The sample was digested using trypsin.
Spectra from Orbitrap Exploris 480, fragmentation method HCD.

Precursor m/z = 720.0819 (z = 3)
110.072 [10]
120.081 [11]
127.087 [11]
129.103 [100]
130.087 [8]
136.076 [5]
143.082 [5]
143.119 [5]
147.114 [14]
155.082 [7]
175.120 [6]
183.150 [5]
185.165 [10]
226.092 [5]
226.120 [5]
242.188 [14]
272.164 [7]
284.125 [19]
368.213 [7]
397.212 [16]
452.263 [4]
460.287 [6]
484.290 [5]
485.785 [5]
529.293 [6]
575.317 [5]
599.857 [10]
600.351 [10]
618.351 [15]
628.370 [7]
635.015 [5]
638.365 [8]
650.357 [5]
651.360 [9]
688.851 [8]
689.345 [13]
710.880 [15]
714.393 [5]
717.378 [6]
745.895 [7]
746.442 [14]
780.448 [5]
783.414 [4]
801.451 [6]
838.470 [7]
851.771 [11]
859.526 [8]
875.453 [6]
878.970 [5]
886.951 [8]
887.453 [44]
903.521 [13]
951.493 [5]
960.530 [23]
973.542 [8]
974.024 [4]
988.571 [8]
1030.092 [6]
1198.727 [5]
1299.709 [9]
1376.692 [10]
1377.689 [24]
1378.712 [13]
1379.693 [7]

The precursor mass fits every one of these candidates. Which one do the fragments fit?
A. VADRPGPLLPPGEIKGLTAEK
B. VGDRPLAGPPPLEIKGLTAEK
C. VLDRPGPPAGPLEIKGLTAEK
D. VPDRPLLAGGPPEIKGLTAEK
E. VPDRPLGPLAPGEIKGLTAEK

Candidate C, VLDRPGPPAGPLEIKGLTAEK.

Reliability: 99%
Peaks accounted for: 129.103 (y1-H2O+), 130.087 (y1-NH3+), 147.114 (y1+), 185.165 (a2+), 226.120 (internal PAG), 272.164 (y5-H2O++), 368.213 (b7++), 397.212 (internal GPLE), 452.263 (b9++), 484.290 (b4+), 485.785 (y9-H2O++), 529.293 (b11++), 599.857 (y11++), 618.351 (y6+), 628.370 (y12++), 638.365 (b6+), 650.357 (b13++), 746.442 (y7+), 780.448 (y16-H2O++), 859.526 (y8+), 903.521 (b9+), 960.530 (b10+), 973.542 (y19++), 988.571 (y9+), 1030.092 (y20++), 1198.727 (y11+), 1299.709 (b13+)